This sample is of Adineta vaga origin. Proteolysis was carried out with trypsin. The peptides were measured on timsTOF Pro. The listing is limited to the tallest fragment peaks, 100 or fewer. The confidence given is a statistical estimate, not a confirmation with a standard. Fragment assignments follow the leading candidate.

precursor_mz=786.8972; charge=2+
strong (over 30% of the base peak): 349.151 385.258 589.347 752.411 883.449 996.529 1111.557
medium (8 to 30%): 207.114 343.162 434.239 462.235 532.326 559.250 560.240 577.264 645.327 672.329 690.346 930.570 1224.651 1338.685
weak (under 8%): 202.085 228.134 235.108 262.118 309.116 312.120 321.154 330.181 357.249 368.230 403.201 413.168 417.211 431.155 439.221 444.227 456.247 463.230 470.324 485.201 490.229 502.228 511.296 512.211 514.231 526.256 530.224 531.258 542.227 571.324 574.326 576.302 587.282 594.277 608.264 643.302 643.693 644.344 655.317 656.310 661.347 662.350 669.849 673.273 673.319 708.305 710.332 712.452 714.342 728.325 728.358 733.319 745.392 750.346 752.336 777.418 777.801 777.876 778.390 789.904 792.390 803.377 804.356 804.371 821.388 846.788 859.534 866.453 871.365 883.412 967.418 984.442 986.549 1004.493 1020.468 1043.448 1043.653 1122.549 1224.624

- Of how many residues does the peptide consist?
  It contains 13 residues.

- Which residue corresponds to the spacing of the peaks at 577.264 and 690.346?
  Spacing 113.082 -> leucine or isoleucine (L/I), residue mass 113.084.

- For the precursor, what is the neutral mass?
  With 1.00728 as the proton mass, (m/z − 1.00728) × 2 = 1571.780 Da.

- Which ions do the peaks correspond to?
  385.258: y3
532.326: y4
589.347: y5
752.411: y6
883.449: y7
996.529: y8
1111.557: y9
1224.651: y10
1338.685: y11
669.849: y11++
235.108: b2
349.151: b3
462.235: b4
577.264: b5
690.346: b6
821.388: b7
984.442: b8
368.230: y3-NH3
444.227: b4-H2O
559.250: b5-H2O
560.240: b5-NH3
672.329: b6-H2O
673.319: b6-NH3
803.377: b7-H2O
804.356: b7-NH3
967.418: b8-NH3
207.114: a2
321.154: a3
434.239: a4
662.350: a6
778.390: p-NH3++
228.134: internal NI
262.118: internal FN
343.162: internal NID
456.247: internal NIDL
490.229: internal FNID

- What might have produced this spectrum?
  1. SFNIDLMYGFPLR	high

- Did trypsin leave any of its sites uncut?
  The peptide contains none.